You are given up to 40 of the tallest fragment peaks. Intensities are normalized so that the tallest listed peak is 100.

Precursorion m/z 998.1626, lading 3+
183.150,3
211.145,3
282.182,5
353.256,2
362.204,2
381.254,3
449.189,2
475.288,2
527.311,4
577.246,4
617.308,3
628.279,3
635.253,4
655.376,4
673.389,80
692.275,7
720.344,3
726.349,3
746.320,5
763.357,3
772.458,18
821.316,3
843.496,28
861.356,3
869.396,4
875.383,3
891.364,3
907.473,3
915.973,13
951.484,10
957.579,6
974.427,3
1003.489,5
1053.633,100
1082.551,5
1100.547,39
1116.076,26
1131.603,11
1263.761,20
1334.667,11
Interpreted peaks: 1053.633 -> y10, 673.389 -> y6, 843.496 -> y8, 1263.761 -> y12, 772.458 -> y7, 746.320 -> b7, 282.182 -> int(PLA), 655.376 -> y6-18, 635.253 -> int(PFM[Oxidation]QD), 183.150 -> int(PL-28), 381.254 -> int(PLAV), 211.145 -> int(PL), 475.288 -> y4, 449.189 -> int(GPFM[Oxidation]), 362.204 -> y3
Suggested sequence: SALEETDYGPFM[Oxidation]QDEPLPLAVPTLSQK (90%)
Calculated monoisotopic mass: 2991.4423 Da
Error: +7.9 ppm
Source protein: Putative vacuolar ATP synthase subunit d (BN1205_075430, A0A125YPI3)
Organism: Toxoplasma gondii
Neutral mass: 2991.466 Da
Stretches of unproven order: S1-D7, Y8-E15, P16-L17, P18-L19, P22-T23, S25-K27

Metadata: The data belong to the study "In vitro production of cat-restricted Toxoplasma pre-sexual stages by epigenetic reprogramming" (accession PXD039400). Organisms in this study: Homo sapiens and Toxoplasma gondii RH. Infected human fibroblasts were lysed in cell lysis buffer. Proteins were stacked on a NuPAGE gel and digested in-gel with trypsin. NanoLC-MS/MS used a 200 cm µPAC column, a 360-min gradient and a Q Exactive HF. Sample conditions: strain: RH AP2XII-1 mAID / AP2XI-2 mAID; material: infected human foreskin fibroblast cells; genotype: AP2XII-1 and AP2XI-2 conditional double knockdown (auxin-inducible degron); treatment: indole-3-acetic acid (AP2 depletion); time: 48 h; medium: DMEM with 10% fetal bovine serum. Proteins were digested with trypsin. Mass spectrometer: Q Exactive HF.